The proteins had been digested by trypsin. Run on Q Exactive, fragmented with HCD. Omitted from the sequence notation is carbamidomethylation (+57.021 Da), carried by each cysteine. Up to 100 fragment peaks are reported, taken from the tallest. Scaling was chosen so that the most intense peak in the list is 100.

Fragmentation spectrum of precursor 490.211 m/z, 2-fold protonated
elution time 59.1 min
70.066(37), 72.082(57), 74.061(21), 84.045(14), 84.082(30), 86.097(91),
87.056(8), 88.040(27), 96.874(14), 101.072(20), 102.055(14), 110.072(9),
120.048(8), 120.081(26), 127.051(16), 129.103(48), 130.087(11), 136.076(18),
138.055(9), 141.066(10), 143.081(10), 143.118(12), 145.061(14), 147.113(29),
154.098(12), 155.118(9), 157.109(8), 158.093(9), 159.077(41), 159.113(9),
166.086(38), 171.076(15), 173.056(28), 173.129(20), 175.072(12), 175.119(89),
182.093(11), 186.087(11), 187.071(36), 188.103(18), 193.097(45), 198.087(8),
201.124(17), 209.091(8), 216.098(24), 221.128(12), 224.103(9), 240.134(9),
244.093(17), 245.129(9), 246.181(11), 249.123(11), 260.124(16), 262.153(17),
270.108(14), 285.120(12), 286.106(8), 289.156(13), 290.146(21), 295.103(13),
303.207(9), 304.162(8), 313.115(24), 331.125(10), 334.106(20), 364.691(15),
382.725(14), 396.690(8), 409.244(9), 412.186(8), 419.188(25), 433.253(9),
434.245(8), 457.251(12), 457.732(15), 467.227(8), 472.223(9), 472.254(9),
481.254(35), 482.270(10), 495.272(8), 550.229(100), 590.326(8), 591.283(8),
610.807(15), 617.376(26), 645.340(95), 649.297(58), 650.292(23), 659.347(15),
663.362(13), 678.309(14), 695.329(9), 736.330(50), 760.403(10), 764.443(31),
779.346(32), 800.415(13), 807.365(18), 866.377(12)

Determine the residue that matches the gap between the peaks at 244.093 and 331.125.
Measured gap 87.032 versus residue mass 87.032: a match to serine (S).

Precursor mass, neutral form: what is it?
Mass (neutral) 978.407 Da, computed as (m/z − 1.00728) × 2.

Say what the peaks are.
72.082 is imm(V), 84.045 is imm(E-H2O), 88.040 is imm(D), 102.055 is imm(E), 145.061 is a2, 157.109 is y1-H2O, 158.093 is y1-NH3, 173.056 is b2, 175.119 is y1, 216.098 is a3, 244.093 is b3, 290.146 is y2, 313.115 is b4-H2O, 331.125 is b4, 412.186 is b5-H2O, 419.188 is y3, 550.229 is y4, 649.297 is y5, 736.330 is y6, 807.365 is y7

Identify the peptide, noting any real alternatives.
GDASVMEDR
Conf.: 99%
Not ruled out: none found